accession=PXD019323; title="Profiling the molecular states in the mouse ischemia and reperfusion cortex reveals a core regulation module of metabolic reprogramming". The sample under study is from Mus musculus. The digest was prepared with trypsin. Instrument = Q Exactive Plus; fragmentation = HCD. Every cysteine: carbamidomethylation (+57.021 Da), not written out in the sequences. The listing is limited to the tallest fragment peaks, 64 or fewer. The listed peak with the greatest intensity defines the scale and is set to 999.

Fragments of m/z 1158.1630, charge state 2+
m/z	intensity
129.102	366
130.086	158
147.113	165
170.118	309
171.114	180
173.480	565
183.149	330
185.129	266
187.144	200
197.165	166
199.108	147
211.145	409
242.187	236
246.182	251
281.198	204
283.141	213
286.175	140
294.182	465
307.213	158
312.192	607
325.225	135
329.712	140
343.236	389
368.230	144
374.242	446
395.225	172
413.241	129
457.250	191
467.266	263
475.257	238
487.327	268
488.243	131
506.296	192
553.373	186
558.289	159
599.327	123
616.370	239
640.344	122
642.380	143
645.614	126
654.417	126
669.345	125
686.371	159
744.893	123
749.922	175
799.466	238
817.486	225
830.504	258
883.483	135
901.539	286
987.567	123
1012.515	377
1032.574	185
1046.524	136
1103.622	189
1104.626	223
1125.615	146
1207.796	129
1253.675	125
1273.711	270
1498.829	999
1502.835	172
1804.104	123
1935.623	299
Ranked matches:
1) KLTPITYPQGLAMAK(hib)EIGAVK (90%)
Modified residues: hydroxyisobutyrylation on K15
Elemental formula: C106H179N25O30S
Theoretical neutral mass: 2314.2970 Da
Explained intensity: 54%
Backbone bonds with an ion: 15 of 20
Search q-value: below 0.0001
Protein: Ras-related C3 botulinum toxin substrate 1 (Rac1, P63001)
Position in protein: 133-153
Fragment annotation:
ion	m/z
y1-H2O	129.102
y1-NH3	130.086
y1	147.113
b2	242.187
y2	246.182
internal PQG	283.141
internal LTP-H2O	294.182
internal LTP	312.192
b3-H2O	325.225
b3	343.236
y4	374.242
internal TPIT	413.241
internal PQGLA	467.266
internal PITY	475.257
y5	487.327
b5	553.373
y6	616.370
b12^2	642.380
b6	654.417
y14^2	749.922
b7-H2O	799.466
b7	817.486
y7	830.504
y8	901.539
y9	1032.574
y10	1103.622
y10 isotope	1104.626
y12	1273.711
y14	1498.829